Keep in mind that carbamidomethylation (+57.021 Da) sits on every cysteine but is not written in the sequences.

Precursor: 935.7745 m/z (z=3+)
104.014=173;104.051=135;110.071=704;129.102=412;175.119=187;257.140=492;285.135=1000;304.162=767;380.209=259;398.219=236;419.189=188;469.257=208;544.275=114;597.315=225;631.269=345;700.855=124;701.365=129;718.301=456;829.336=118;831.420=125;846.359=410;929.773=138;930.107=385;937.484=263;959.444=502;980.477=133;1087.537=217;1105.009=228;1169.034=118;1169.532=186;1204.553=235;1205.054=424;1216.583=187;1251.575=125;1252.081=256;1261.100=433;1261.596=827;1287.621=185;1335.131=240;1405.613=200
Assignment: HFLAQSFNTN[Deamidated]EDIAEKLQSPDDER [65%]; else HFLAQSFN[Deamidated]TNEDIAEKLQSPDDER [30%]
The doubt is over which residue is modified.
Fragment annotation, taking the likeliest candidate: 110.071 = imm. H | 175.119 = y1 | 257.140 = a2 | 285.135 = b2 | 304.162 = y2 | 380.209 = b3-18 | 398.219 = b3 | 419.189 = y3 | 469.257 = b4 | 544.275 = y9^2 | 597.315 = b5 | 631.269 = y5 | 700.855 = y12^2 | 718.301 = y6 | 829.336 = y7-17 | 831.420 = b7 | 846.359 = y7 | 929.773 = p-18^3 | 930.107 = p-18^3 isotope | 959.444 = y8 | 980.477 = b17^2 | 1087.537 = y9 | 1105.009 = y19^2 | 1169.034 = y20^2 | 1169.532 = y20^2 isotope | 1204.553 = y21^2 | 1205.054 = y21^2 isotope | 1216.583 = y10 | 1251.575 = b22^2 | 1252.081 = y22-18^2 | 1261.100 = y22^2 | 1261.596 = y22^2 isotope | 1287.621 = y11 | 1405.613 = b12

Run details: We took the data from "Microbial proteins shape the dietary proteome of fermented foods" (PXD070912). Conditions of this sample: material: tempeh; extract: SDS lysate, S-Trap tryptic peptides. Digest: trypsin. Acquired on Orbitrap Exploris 480 with HCD.